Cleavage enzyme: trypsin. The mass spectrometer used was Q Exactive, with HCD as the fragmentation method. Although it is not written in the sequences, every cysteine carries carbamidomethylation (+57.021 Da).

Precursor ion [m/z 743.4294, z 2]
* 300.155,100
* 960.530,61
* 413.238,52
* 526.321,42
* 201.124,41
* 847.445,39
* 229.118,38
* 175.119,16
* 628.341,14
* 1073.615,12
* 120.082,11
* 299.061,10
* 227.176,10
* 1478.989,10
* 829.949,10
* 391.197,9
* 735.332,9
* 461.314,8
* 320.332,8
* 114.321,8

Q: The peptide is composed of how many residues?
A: Residue count: 13.

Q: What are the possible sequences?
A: DLALLIIETLTDR (0.99)

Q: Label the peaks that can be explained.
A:
175.12  y(1)
201.12  a(2)
227.18  int. LL
229.12  b(2)
300.16  b(3)
391.20  y(3)
413.24  b(4)
526.32  b(5)
847.45  y(7)
960.53  y(8)
1073.62  y(9)

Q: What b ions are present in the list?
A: b2, b3, b4 and b5.